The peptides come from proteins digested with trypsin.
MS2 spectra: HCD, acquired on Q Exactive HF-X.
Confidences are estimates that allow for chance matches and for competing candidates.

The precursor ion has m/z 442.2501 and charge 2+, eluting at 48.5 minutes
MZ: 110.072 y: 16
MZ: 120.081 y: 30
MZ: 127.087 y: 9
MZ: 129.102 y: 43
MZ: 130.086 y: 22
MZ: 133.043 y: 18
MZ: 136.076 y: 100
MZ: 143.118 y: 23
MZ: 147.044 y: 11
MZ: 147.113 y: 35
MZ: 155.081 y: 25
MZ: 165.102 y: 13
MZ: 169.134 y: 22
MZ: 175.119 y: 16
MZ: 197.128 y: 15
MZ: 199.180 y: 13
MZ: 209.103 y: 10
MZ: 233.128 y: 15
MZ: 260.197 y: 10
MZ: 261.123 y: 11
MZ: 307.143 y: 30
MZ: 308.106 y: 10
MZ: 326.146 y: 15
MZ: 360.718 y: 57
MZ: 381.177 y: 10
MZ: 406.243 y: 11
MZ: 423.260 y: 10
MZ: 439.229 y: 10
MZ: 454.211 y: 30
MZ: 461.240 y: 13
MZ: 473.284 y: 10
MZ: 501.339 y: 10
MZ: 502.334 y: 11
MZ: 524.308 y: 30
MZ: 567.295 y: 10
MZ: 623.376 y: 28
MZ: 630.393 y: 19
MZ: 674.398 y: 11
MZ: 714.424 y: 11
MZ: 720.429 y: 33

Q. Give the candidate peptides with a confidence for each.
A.
- YPVTYLK (firm)

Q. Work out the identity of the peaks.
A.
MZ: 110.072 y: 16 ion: n/a
MZ: 120.081 y: 30 ion: n/a
MZ: 127.087 y: 9 ion: n/a
MZ: 129.102 y: 43 ion: y1-H2O
MZ: 130.086 y: 22 ion: y1-NH3
MZ: 133.043 y: 18 ion: n/a
MZ: 136.076 y: 100 ion: imm. Y
MZ: 143.118 y: 23 ion: n/a
MZ: 147.044 y: 11 ion: n/a
MZ: 147.113 y: 35 ion: y1
MZ: 155.081 y: 25 ion: n/a
MZ: 165.102 y: 13 ion: n/a
MZ: 169.134 y: 22 ion: internal PV-CO
MZ: 175.119 y: 16 ion: n/a
MZ: 197.128 y: 15 ion: internal PV
MZ: 199.180 y: 13 ion: n/a
MZ: 209.103 y: 10 ion: n/a
MZ: 233.128 y: 15 ion: a2
MZ: 260.197 y: 10 ion: y2
MZ: 261.123 y: 11 ion: b2
MZ: 307.143 y: 30 ion: n/a
MZ: 308.106 y: 10 ion: n/a
MZ: 326.146 y: 15 ion: n/a
MZ: 360.718 y: 57 ion: y6++
MZ: 381.177 y: 10 ion: n/a
MZ: 406.243 y: 11 ion: n/a
MZ: 423.260 y: 10 ion: y3
MZ: 439.229 y: 10 ion: n/a
MZ: 454.211 y: 30 ion: n/a
MZ: 461.240 y: 13 ion: b4
MZ: 473.284 y: 10 ion: n/a
MZ: 501.339 y: 10 ion: n/a
MZ: 502.334 y: 11 ion: n/a
MZ: 524.308 y: 30 ion: y4
MZ: 567.295 y: 10 ion: n/a
MZ: 623.376 y: 28 ion: y5
MZ: 630.393 y: 19 ion: n/a
MZ: 674.398 y: 11 ion: n/a
MZ: 714.424 y: 11 ion: n/a
MZ: 720.429 y: 33 ion: y6
Likely interfering peptide: TSHLASC[Carbamidomethyl]IFC[Carbamidomethyl]K, 3+, precursor 441.88. Ions: y2 307.143, b3 326.146, b4 439.229, y3 454.211, y4 567.295